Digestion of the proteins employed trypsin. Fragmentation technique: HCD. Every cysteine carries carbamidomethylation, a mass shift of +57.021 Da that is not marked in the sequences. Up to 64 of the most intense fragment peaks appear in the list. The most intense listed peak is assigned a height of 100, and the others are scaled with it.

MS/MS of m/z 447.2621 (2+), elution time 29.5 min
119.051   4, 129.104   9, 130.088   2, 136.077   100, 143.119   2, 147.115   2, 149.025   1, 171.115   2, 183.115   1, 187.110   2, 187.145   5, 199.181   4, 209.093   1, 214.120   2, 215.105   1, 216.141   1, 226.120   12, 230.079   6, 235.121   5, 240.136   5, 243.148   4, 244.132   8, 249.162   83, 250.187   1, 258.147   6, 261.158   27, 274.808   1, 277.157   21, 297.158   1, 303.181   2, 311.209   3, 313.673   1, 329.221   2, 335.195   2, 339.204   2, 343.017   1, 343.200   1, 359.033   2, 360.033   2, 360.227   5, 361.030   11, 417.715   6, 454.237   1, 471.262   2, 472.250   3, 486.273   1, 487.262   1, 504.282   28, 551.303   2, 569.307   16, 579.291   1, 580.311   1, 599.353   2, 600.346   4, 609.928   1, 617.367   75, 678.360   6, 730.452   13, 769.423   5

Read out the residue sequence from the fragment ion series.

The 2+ precursor ion, m/z 447.2621, has neutral mass 892.510 Da.

With water plus a proton (19.018) as the starting point, the y ladder from the C-terminus reads:
y1 147.115: +128.097 = K
y2 261.158: +114.043 = N
y3 360.227: +99.069 = V
y5 504.282: +144.055 = a mass that would fit G + S
y6 617.367: +113.085 = L/I
y7 730.452: +113.085 = L/I
Final y -> MH+: 163.06 = Y

Partial sequence: YLL[144.055]VNK. Read L as L or I.

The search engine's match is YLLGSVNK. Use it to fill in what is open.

144.055: GS, 144.053 by calculation
The peptide's calculated mass is 892.502 Da.

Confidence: 0.99
Fragment assignments: 147.115 (y1) | 261.158 (y2) | 360.227 (y3) | 504.282 (y5) | 617.367 (y6) | 730.452 (y7) | 277.157 (b2) | 129.104 (y1-H2O) | 130.088 (y1-NH3) | 243.148 (y2-H2O) | 244.132 (y2-NH3) | 343.200 (y3-NH3) | 486.273 (y5-H2O) | 599.353 (y6-H2O) | 600.346 (y6-NH3) | 249.162 (a2) | 143.119 (LG-CO internal) | 171.115 (LG internal) | 187.110 (SV internal) | 214.120 (VN internal) | 240.136 (LGS-H2O internal) | 258.147 (LGS internal) | 136.077 (Y immonium)